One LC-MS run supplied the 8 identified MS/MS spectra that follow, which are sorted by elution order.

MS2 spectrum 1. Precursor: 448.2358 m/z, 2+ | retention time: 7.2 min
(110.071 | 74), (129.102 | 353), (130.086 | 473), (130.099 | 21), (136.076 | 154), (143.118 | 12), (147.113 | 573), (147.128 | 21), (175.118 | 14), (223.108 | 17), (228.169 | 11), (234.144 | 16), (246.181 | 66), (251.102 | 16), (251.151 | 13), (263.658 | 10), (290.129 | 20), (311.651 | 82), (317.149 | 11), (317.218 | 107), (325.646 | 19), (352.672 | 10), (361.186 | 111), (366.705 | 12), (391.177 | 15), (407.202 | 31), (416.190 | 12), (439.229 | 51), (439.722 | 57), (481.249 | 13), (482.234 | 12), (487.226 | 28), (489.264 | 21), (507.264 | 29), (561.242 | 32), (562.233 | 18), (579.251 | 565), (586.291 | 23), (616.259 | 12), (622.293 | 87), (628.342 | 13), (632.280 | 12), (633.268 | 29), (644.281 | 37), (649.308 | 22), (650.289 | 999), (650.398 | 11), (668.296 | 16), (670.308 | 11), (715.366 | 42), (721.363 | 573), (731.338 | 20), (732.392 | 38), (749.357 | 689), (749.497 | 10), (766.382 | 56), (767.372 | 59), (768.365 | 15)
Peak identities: 147.113 = y1 +K, 246.181 = y2 +V, 317.218 = y3 +A, 489.264 = y5 +GD, 732.392 = y7 +SR, 366.705 = y7++, 251.102 = b2 +YS, 407.202 = b3 +R, 579.251 = b5 +GD, 290.129 = b5++, 650.289 = b6 +A, 325.646 = b6++, 749.357 = b7 +V, 129.102 = y1-H2O, 130.086 = y1-NH3, 228.169 = y2-H2O, 628.342 = y6-NH3, 715.366 = y7-NH3, 561.242 = b5-H2O, 632.280 = b6-H2O, 633.268 = b6-NH3, 223.108 = a2, 622.293 = a6, 721.363 = a7, 439.229 = prec-H2O++, 439.722 = prec-NH3++, 416.190 = internal SRGD, 136.076 = immonium Y
Peptide: YSRGDAVK
P(correct): 99%
Elemental formula: C38H62N12O13
Precursor error: +1.2 ppm
Bonds covered: 6 of 7
From protein: Glycoside hydrolase family 31 (Amuc_1008, B2UQU9)
Taxon: Akkermansia muciniphila
Order not shown by the fragments: G4-D5

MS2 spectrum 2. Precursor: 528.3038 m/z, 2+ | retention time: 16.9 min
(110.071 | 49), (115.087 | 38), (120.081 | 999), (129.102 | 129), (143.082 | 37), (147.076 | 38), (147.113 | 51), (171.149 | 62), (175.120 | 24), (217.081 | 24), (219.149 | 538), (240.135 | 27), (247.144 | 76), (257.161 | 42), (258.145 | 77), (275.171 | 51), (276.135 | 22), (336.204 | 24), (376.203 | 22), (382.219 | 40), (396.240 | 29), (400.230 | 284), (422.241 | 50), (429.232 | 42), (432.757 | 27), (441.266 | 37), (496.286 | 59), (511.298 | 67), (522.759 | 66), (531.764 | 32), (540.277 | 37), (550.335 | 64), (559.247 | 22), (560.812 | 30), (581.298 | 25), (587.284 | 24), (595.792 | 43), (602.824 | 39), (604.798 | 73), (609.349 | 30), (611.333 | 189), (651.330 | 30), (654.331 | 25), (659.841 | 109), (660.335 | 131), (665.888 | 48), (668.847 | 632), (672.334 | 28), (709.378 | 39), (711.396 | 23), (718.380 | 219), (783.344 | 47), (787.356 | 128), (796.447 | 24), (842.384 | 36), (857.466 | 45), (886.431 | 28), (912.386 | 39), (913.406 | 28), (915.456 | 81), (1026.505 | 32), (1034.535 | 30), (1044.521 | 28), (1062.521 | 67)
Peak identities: 147.076 = y2 +GA, 857.466 = y8, 429.232 = y8++, 336.204 = b3 +VVH, 796.447 = b7, 171.149 = a2, 110.071 = immonium H, 120.081 = immonium F
Peptide: VVHKAFNLGA
P(correct): 90%
Elemental formula: C49H78N14O12
Precursor error: +0.6 ppm
Bonds covered: 4 of 9
From protein: Aspartokinase (Amuc_1965, B2UNR2)
Taxon: Akkermansia muciniphila
Order not shown by the fragments: K4-N7, G9-A10

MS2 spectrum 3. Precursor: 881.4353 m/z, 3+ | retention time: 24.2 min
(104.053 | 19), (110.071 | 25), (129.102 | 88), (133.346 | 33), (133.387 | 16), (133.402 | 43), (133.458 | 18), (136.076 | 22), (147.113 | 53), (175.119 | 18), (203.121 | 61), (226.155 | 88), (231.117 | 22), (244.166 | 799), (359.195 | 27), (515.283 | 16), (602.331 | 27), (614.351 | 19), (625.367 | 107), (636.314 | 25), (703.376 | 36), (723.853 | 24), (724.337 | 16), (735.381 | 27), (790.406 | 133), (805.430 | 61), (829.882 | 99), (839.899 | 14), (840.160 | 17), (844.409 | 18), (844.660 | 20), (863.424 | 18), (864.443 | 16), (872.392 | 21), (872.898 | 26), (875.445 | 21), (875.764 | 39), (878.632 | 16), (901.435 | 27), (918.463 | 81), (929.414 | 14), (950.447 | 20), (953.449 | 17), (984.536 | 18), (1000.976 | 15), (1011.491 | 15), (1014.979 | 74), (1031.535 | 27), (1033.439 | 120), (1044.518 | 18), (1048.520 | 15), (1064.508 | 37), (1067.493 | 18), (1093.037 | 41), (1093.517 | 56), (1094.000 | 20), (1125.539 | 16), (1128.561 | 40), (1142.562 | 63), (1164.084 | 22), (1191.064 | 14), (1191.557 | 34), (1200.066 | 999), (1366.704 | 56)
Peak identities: 147.113 = y1 +K, 244.166 = y2 +P, 359.195 = y3 +D, 515.283 = y5 +GV, 614.351 = y6 +V, 984.536 = y9 +IQE, 805.430 = y15++, 1033.439 = b9, 829.882 = b15++, 950.447 = b17++ +IQ, 1014.979 = b18++ +E, 1064.508 = b19++ +V, 1142.562 = b21++ +GV, 1200.066 = b22++ +D, 129.102 = y1-H2O, 226.155 = y2-H2O, 1191.064 = b22-H2O++, 1191.557 = b22-NH3++, 875.764 = prec-NH3+++, 136.076 = immonium Y
Peptide: YYGSRGYADASVRPDIQEVGVDPK
P(correct): 90%
Elemental formula: C116H176N32O39
Precursor error: +2.6 ppm
Bonds covered: 8 of 23
From protein: Outer membrane protein assembly factor BamA (Amuc_1053, B2UQZ4)
Taxon: Akkermansia muciniphila
Order not shown by the fragments: Y1-D9, A10-D15, I16-Q17, G20-V21

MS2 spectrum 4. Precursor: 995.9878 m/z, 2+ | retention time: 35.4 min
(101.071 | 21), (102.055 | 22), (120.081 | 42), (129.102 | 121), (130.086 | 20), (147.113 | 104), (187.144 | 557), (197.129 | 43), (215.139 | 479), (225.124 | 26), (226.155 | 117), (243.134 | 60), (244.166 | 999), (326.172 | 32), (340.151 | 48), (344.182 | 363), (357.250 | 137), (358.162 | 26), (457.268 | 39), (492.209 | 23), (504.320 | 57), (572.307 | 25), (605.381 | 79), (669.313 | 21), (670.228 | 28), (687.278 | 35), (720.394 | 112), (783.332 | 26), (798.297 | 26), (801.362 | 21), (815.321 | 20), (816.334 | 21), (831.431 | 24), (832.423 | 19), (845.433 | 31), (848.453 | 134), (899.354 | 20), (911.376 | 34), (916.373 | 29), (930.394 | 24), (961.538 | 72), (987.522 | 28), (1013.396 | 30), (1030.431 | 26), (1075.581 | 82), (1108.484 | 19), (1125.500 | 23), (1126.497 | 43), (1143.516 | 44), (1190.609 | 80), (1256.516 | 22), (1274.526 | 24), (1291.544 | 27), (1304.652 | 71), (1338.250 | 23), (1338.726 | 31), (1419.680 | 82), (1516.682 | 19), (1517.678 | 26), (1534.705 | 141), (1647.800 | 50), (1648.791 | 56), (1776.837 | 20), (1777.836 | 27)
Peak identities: 147.113 = y1 +K, 244.166 = y2 +P, 357.250 = y3 +I, 504.320 = y4 +F, 720.394 = y6 +DT, 848.453 = y7 +Q, 961.538 = y8 +L, 1075.581 = y9 +N, 1190.609 = y10 +D, 1304.652 = y11 +N, 1419.680 = y12 +D, 1534.705 = y13 +D, 1647.800 = y14 +L, 1776.837 = y15 +E, 215.139 = b2 +TL, 344.182 = b3 +E, 457.268 = b4 +L, 801.362 = b7 +DDN, 1030.431 = b9 +DN, 1143.516 = b10 +L, 129.102 = y1-H2O, 130.086 = y1-NH3, 226.155 = y2-H2O, 831.431 = y7-NH3, 1516.682 = y13-H2O, 1517.678 = y13-NH3, 197.129 = b2-H2O, 326.172 = b3-H2O, 669.313 = b6-H2O, 1125.500 = b10-H2O, 1126.497 = b10-NH3, 187.144 = a2, 225.124 = internal LE-H2O, 243.134 = internal LE, 340.151 = internal ELD-H2O, 358.162 = internal ELD, 492.209 = internal QDTF, 101.071 = immonium Q, 102.055 = immonium E, 120.081 = immonium F, 1648.791 = y14 isotope, 1777.836 = y15 isotope
Peptide: TLELDDNDNLQDTFIPK
P(correct): 99%
Elemental formula: C86H135N21O33
Precursor error: +4.0 ppm
Bonds covered: 14 of 16
From protein: Prepilin-type N-terminal cleavage/methylation domain-containing protein (Amuc_0394, B2UNC1)
Taxon: Akkermansia muciniphila
Order not shown by the fragments: T1-L2, D12-T13

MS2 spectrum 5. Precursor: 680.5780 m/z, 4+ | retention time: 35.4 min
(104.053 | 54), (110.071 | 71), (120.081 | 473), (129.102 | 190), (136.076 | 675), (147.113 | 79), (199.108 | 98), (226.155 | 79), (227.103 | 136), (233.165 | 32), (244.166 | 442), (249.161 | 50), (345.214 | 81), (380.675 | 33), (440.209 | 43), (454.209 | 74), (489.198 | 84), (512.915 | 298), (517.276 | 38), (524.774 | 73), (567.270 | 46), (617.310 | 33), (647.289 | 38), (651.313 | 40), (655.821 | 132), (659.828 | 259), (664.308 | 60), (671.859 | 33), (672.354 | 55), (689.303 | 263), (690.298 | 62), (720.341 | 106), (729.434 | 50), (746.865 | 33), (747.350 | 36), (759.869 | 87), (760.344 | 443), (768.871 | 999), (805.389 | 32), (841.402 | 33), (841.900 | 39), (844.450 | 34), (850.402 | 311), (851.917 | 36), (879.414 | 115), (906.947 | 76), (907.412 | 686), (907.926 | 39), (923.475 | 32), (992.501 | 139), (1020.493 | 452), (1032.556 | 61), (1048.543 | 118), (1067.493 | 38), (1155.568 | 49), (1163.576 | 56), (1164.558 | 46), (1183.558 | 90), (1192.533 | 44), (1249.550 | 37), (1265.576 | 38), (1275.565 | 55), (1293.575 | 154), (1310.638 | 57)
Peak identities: 147.113 = y1 +K, 244.166 = y2 +P, 345.214 = y3 +T, 729.434 = y6 +REV, 844.450 = y7 +D, 1048.543 = y9 +GF, 524.774 = y9++, 1163.576 = y10 +D, 1310.638 = y11 +F, 655.821 = y11++, 720.341 = y12++ +E, 768.871 = y13++ +P, 512.915 = y13+++, 850.402 = y14++ +Y, 567.270 = y14+++, 906.947 = y15++ +L, 689.303 = b6, 760.344 = b7 +A, 380.675 = b7++, 907.412 = b8 +F, 454.209 = b8++, 1020.493 = b9 +L, 1183.558 = b10 +Y, 129.102 = y1-H2O, 226.155 = y2-H2O, 759.869 = y13-H2O++, 841.402 = y14-H2O++, 879.414 = a8, 992.501 = a9, 1155.568 = a10, 199.108 = internal TP, 227.103 = internal PE, 489.198 = internal PEFD, 104.053 = immonium M, 120.081 = immonium F, 136.076 = immonium Y, 841.900 = y14-H2O++ isotope
Peptide: ARQMSDAFLYPEFDGFDREVTPK
P(correct): 99%
Elemental formula: C122H179N31O38S
Precursor error: +3.0 ppm
Bonds covered: 14 of 22
From protein: 2,3-bisphosphoglycerate-independent phosphoglycerate mutase (gpmI, B2UMU5)
Taxon: Akkermansia muciniphila
Order not shown by the fragments: A1-D6, G15-F16, R18-V20

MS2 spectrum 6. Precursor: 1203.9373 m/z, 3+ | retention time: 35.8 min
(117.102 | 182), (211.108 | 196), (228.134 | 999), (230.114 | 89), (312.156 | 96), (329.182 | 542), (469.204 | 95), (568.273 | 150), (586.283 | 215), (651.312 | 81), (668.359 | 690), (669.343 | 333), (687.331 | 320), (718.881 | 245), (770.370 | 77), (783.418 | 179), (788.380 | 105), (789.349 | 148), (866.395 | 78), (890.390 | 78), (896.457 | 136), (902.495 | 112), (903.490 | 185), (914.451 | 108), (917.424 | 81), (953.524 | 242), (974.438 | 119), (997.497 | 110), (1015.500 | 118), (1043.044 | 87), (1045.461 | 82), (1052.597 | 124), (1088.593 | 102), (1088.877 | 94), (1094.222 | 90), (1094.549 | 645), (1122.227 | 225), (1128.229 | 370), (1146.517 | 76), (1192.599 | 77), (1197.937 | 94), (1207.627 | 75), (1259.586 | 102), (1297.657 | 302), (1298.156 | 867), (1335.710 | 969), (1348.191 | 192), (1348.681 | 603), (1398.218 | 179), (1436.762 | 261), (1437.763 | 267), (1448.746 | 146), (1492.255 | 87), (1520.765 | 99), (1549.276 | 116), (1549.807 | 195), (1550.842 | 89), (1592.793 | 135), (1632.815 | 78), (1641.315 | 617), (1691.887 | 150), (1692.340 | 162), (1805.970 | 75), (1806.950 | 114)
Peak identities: 783.418 = y6, 953.524 = y8 +GI, 1052.597 = y9 +V, 1335.710 = y12 +PGE, 668.359 = y12++, 1436.762 = y13 +T, 718.881 = y13++, 903.490 = y17++, 1298.156 = y24++, 1348.681 = y25++ +T, 1398.218 = y26++ +V, 1448.746 = y27++ +T, 1492.255 = y28++ +S, 1520.765 = y29++ +G, 1549.276 = y30++ +G, 1592.793 = y31++ +S, 1641.315 = y32++ +P, 1128.229 = y33+++ +T, 228.134 = b2 +VQ, 329.182 = b3 +T, 914.451 = b10, 1015.500 = b11 +T, 1632.815 = y32-NH3++, 211.108 = b2-NH3, 312.156 = b3-NH3, 997.497 = b11-H2O, 1094.549 = b12-H2O, 1197.937 = prec-H2O+++, 230.114 = internal QT, 1437.763 = y13 isotope
Peptide: VQTPSGGSTVTPDGEIYDGKALTPGEVGISYVMRK
P(correct): 90%
Elemental formula: C157H253N41O54S
Precursor error: -3.6 ppm
Bonds covered: 16 of 34
From protein: Prepilin-type N-terminal cleavage/methylation domain-containing protein (CXU22_01565, A0A2N8HG92)
Taxon: Akkermansia muciniphila
Order not shown by the fragments: V1-Q2, P12-D18, G19-L22, P24-E26, G28-I29, S30-K35

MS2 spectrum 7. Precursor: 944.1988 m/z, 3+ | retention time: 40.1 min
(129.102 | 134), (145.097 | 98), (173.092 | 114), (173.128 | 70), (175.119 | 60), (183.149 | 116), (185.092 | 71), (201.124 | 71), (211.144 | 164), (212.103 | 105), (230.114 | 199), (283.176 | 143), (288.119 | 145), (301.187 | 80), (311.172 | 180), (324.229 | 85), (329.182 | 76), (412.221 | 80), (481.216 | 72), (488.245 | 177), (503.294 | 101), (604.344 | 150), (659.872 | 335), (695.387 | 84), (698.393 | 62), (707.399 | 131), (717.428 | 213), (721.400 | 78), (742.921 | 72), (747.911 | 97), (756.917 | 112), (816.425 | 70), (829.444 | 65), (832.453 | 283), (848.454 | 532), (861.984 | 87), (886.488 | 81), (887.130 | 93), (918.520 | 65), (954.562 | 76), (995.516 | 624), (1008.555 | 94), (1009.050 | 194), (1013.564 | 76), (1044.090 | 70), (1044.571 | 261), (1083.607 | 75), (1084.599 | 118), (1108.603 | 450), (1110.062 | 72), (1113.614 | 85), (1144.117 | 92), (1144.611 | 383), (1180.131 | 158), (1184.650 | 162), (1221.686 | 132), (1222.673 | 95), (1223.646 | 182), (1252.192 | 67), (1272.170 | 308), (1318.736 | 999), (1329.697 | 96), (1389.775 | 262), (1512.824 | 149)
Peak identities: 175.119 = y1 +R, 503.294 = y4 +SLQ, 604.344 = y5 +T, 717.428 = y6 +L, 832.453 = y7 +D, 995.516 = y8 +Y, 1108.603 = y9 +L, 1221.686 = y10 +L, 1318.736 = y11 +P, 659.872 = y11++, 1389.775 = y12 +A, 695.387 = y12++, 230.114 = b3 +AGT, 329.182 = b4 +V, 721.400 = b14++, 1512.824 = b15 +A, 756.917 = b15++, 861.984 = b17++ +PL, 918.520 = b18++ +L, 212.103 = b3-H2O, 311.172 = b4-H2O, 412.221 = b5-H2O, 747.911 = b15-H2O++, 301.187 = a4, 173.128 = internal TV-CO, 183.149 = internal PL-CO, 201.124 = internal TV, 211.144 = internal PL, 324.229 = internal PLL
Peptide: AGTVTEEKKPVTTVAPLLYDLTSLQR
P(correct): 90%
Elemental formula: C126H212N32O41
Precursor error: +9.1 ppm
Bonds covered: 12 of 25
From protein: DNA topoisomerase (Amuc_0898, B2UQJ6)
Taxon: Akkermansia muciniphila
Order not shown by the fragments: A1-T3, T5-V14, S23-Q25

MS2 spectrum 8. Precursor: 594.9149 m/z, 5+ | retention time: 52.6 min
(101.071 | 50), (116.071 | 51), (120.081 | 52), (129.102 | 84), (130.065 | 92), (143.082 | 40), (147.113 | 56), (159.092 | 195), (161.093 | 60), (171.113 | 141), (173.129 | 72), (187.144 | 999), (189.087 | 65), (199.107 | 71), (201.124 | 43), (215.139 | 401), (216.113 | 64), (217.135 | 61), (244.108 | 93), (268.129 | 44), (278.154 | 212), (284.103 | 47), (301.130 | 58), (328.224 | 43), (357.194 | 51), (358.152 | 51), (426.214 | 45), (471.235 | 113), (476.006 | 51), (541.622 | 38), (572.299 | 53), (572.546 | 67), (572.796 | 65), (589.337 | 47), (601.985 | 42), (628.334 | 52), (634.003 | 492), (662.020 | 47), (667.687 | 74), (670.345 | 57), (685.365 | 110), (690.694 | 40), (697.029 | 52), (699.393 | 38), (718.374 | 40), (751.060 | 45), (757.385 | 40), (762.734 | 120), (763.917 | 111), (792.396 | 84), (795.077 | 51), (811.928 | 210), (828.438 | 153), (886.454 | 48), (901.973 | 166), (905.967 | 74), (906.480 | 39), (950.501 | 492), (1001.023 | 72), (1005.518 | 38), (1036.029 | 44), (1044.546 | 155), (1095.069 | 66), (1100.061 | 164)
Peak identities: 147.113 = y1 +K, 278.154 = y2 +M, 699.393 = y11++, 763.917 = y12++ +E, 828.438 = y13++ +E, 901.973 = y14++ +F, 950.501 = y15++ +P, 634.003 = y15+++, 1001.023 = y16++ +T, 667.687 = y16+++, 1044.546 = y17++ +S, 1095.069 = y18++ +T, 762.734 = y19+++ +P, 215.139 = b2 +TL, 328.224 = b3 +L, 685.365 = b6 +GWN, 129.102 = y1-H2O, 1036.029 = y17-NH3++, 187.144 = a2, 161.093 = internal TS-CO, 171.113 = internal LG, 189.087 = internal TS, 199.107 = internal PT, 216.113 = internal GW-CO, 244.108 = internal GW, 301.130 = internal WN, 357.194 = internal LGW, 358.152 = internal GWN, 471.235 = internal LGWN, 120.081 = immonium F, 159.092 = immonium W
Peptide: TLLGWNPTSTPFEELVRIMVRHDMK
P(correct): 99%
Elemental formula: C133H212N36O37S2
Precursor error: +4.2 ppm
Bonds covered: 13 of 24
From protein: GDP-mannose 4,6-dehydratase (gmd, B2URI9)
Taxon: Akkermansia muciniphila
Order not shown by the fragments: T1-L2, G4-N6, L15-D23

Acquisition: The material is from Akkermansia muciniphila ATCC BAA-835. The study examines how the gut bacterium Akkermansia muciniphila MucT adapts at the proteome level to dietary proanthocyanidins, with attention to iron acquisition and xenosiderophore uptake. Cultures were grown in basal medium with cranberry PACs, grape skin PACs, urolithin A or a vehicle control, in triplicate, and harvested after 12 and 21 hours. Sample conditions: strain: MucT (ATCC BAA-835); material: cells; medium: basal medium; treatment: vehicle control; time: 12 h. Digest: trypsin. The spectra come from Orbitrap Exploris 480, and fragmentation was by HCD.